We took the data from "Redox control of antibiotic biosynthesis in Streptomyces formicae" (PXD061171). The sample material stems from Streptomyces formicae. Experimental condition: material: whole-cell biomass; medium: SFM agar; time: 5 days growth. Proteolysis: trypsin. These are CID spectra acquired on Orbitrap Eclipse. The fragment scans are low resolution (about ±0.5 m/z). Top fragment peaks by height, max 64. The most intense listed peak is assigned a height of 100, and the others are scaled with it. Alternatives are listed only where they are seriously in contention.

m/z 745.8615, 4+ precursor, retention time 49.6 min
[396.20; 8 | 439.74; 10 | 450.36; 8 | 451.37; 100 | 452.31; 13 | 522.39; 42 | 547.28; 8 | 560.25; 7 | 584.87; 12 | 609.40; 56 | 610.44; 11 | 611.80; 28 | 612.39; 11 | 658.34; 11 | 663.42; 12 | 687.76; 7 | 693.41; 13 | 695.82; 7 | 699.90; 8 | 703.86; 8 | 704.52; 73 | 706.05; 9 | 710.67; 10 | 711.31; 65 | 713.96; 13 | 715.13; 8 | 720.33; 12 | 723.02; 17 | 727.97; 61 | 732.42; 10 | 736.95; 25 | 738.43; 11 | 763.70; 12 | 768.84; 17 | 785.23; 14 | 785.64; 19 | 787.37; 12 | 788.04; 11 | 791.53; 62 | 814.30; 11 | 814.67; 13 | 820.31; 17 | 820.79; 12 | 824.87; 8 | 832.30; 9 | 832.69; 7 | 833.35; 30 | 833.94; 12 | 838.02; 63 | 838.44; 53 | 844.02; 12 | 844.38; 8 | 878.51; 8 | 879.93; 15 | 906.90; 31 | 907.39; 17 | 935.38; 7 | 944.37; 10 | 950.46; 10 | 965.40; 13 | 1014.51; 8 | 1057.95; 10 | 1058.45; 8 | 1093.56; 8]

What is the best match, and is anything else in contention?
1. [+304.2071]-TEQQSSQENAEEFSQSQESAK[+304.2071] (0.99)

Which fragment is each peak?
mz,ion
451.37,y1
522.39,y2
609.40,y3
738.43,y4
584.87,y8++
658.34,y9++
723.02,y10++
787.37,y11++
879.93,y13++
663.42,b3
791.53,b4
396.20,b4++
878.51,b5
1093.56,b7
547.28,b7++
704.52,b10++
768.84,b11++
833.35,b12++
906.90,b13++
950.46,b14++
1014.51,b15++
1057.95,b16++
452.31,y1 iso1
610.44,y3 iso1